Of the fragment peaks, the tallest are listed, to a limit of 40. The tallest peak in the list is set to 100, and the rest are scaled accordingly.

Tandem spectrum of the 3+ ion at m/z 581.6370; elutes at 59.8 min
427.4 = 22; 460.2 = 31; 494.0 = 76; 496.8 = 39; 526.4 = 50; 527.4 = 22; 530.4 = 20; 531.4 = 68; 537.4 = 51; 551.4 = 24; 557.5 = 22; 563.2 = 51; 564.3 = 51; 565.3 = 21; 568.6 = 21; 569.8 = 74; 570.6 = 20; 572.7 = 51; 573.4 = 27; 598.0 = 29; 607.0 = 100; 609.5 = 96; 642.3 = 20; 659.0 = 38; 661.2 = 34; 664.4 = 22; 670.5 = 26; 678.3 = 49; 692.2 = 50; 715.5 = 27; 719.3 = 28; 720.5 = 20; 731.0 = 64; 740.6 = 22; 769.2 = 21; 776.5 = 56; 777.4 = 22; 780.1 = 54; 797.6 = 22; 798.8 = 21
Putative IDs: {"AIELVGSSPIGWEDAAK": "confident"}
PTMs: none
Precursor mass error: +0.3 ppm
Share of listed intensity explained: 36%
Bonds covered: 8 of 16
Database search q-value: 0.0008
Matched peaks: 427.4 (b4); 494.0 (y9^2); 526.4 (b5); 527.4 (b5 iso1); 537.4 (y10^2); 609.5 (y12^2); 659.0 (y13^2); 670.5 (b7 or b13^2); 715.5 (y14^2); 719.3 (y6); 776.5 (y7); 777.4 (y7 iso1); 780.1 (y15^2)

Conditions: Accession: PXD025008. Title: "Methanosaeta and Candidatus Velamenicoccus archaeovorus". Recorded for this sample: run type: fraction series; organism: Methanosaeta and Candidatus Velamenicoccus archaeovorus (enrichment culture); material: cells; medium: methanogenic medium with limonene as carbon source; fraction: gel slice 10. Peptides were generated by digestion with trypsin. Fragment spectra were generated by CID and measured on LTQ Orbitrap Velos. Fragments were measured at unit resolution, so match them within 0.5 m/z.